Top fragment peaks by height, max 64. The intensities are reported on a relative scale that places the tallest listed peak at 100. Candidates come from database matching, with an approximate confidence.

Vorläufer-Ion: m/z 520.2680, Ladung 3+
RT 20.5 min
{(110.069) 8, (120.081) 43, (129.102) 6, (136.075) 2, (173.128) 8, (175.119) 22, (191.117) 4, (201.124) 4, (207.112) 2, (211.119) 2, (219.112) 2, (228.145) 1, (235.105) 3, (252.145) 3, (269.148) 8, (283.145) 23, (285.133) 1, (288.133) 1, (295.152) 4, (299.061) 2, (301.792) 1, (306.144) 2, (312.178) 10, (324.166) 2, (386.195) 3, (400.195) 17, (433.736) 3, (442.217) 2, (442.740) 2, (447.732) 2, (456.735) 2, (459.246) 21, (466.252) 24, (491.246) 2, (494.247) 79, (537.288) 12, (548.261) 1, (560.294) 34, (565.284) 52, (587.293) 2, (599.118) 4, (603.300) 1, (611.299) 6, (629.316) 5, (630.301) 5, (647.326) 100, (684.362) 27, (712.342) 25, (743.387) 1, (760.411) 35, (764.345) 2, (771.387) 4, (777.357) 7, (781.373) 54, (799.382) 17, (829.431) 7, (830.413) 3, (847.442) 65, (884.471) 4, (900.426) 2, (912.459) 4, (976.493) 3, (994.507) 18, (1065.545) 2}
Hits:
* AREHAFSLSTFHR (almost certain)
Modified residues: none
Elemental formula: C69H103N23O19
Theoretical neutral mass: 1557.7801 Da
Mass error: +1.4 ppm
Backbone bonds with an ion: 10 of 12
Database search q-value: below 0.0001
Observed mass: 1557.782 Da
Stretches of unproven order: A1-R2, E3-H4
Fragment annotation:
{(110.069) 8 "H immonium", (120.081) 43 "F immonium", (129.102) 6 "unknown", (136.075) 2 "unknown", (173.128) 8 "int. SL-CO", (175.119) 22 "y1", (191.117) 4 "int. AF-CO", (201.124) 4 "int. SL", (207.112) 2 "int. FS-CO", (211.119) 2 "b2-NH3", (219.112) 2 "int. AF", (228.145) 1 "b2", (235.105) 3 "int. FS", (252.145) 3 "unknown", (269.148) 8 "unknown", (283.145) 23 "b5^2+", (285.133) 1 "int. FH", (288.133) 1 "int. AFS-H2O", (295.152) 4 "y2-NH3", (299.061) 2 "unknown", (301.792) 1 "unknown", (306.144) 2 "int. AFS", (312.178) 10 "y2", (324.166) 2 "y5^2+", (386.195) 3 "unknown", (400.195) 17 "b7^2+", (433.736) 3 "unknown", (442.217) 2 "y3-NH3", (442.740) 2 "unknown", (447.732) 2 "b8-H2O^2+", (456.735) 2 "b8^2+", (459.246) 21 "y3", (466.252) 24 "a4", (491.246) 2 "b9-H2O^2+", (494.247) 79 "b4", (537.288) 12 "a5", (548.261) 1 "b5-NH3", (560.294) 34 "y4", (565.284) 52 "b5", (587.293) 2 "unknown", (599.118) 4 "unknown", (603.300) 1 "unknown", (611.299) 6 "unknown", (629.316) 5 "y5-H2O", (630.301) 5 "y5-NH3", (647.326) 100 "y5", (684.362) 27 "unknown", (712.342) 25 "unknown", (743.387) 1 "y6-NH3", (760.411) 35 "y6", (764.345) 2 "unknown", (771.387) 4 "a7", (777.357) 7 "unknown", (781.373) 54 "b7-H2O", (799.382) 17 "b7", (829.431) 7 "y7-H2O", (830.413) 3 "y7-NH3", (847.442) 65 "y7", (884.471) 4 "a8", (900.426) 2 "unknown", (912.459) 4 "b8", (976.493) 3 "y8-H2O", (994.507) 18 "y8", (1065.545) 2 "y9"}

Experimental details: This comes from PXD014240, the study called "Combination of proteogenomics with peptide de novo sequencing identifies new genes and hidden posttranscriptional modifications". The sample was taken from Sordaria macrospora. Digestion enzyme: trypsin.